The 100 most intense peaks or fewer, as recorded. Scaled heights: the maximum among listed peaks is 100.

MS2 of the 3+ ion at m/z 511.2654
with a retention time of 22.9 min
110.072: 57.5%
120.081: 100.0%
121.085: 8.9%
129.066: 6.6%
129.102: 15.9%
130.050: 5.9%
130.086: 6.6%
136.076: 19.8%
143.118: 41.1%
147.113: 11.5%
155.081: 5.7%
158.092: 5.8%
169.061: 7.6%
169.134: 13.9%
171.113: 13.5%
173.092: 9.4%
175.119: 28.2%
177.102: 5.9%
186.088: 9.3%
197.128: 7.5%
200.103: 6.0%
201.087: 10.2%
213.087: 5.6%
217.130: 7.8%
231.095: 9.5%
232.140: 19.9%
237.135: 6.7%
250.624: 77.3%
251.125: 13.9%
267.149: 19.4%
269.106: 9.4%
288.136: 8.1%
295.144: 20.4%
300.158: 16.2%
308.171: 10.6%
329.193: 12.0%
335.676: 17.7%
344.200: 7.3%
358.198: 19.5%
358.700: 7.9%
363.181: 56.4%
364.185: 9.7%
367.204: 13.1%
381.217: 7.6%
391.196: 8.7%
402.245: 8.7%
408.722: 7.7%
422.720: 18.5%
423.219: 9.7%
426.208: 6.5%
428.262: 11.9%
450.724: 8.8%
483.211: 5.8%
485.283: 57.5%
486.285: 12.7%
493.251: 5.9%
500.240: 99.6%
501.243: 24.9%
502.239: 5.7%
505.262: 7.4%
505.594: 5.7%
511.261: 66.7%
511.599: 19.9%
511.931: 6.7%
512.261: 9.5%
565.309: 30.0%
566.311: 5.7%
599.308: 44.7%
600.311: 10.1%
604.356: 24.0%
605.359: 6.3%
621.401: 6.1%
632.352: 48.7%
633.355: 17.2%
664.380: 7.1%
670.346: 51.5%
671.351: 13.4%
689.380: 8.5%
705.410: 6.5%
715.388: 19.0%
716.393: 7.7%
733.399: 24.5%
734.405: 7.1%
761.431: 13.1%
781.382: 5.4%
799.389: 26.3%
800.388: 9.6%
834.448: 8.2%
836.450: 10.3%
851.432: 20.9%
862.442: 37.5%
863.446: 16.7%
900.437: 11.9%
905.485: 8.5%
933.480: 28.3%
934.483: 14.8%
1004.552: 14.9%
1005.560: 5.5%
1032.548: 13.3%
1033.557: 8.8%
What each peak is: 175.119 = y1 +R; 232.140 = y2 +G; 363.181 = y3 +M; 500.240 = y4 +H; 250.624 = y4++; 599.308 = y5 +V; 300.158 = y5++; 670.346 = y6 +A; 335.676 = y6++; 799.389 = y7 +E; 900.437 = y8 +T; 450.724 = y8++; 329.193 = b3 +RAT; 428.262 = b4 +V; 485.283 = b5 +G; 632.352 = b6 +F; 733.399 = b7 +T; 367.204 = b7++; 862.442 = b8 +E; 933.480 = b9 +A; 1032.548 = b10 +V; 158.092 = y1-NH3; 483.211 = y4-NH3; 781.382 = y7-H2O; 391.196 = y7-H2O++; 715.388 = b7-H2O; 358.198 = b7-H2O++; 422.720 = b8-H2O++; 604.356 = a6; 834.448 = a8; 905.485 = a9; 1004.552 = a10; 505.262 = precursor-H2O+++; 511.261 = precursor+++; 143.118 = internal AV-CO; 155.081 = internal AT-H2O; 171.113 = internal AV; 173.092 = internal AT; 201.087 = internal EA; 237.135 = internal VH; 269.106 = internal HM; 308.171 = internal AVH; 110.072 = imm. H; 120.081 = imm. F; 121.085 = imm. F iso1; 251.125 = y4++ iso1; 358.700 = b7-H2O++ iso1; 364.185 = y3 iso1; 423.219 = b8-H2O++ iso1; 486.285 = b5 iso1; 501.243 = y4 iso1; 505.594 = precursor-H2O+++ iso1; 511.599 = precursor+++ iso1; 511.931 = precursor+++ iso2; 600.311 = y5 iso1; 605.359 = a6 iso1; 633.355 = b6 iso1; 671.351 = y6 iso1; 716.393 = b7-H2O iso1; 734.405 = b7 iso1; 800.388 = y7 iso1; 863.446 = b8 iso1; 934.483 = b9 iso1; 1005.560 = a10 iso1; 1033.557 = b10 iso1
Likeliest peptide: RATVGFTEAVHMGR
ID confidence: near certain
Competing matches: none
PTMs: none; Calculated monoisotopic mass: 1530.7725 Da; Mass error: +1.2 ppm; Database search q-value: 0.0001; Organism: Myxococcus xanthus; Observed mass: 1530.774 Da

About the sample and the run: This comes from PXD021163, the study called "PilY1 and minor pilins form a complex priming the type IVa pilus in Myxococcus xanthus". The sample was prepared from Myxococcus xanthus DK 1622. Experimental condition: strain: DK1622 derivative. Enzyme used for proteolysis: trypsin. Measurements were performed with Q Exactive as the instrument.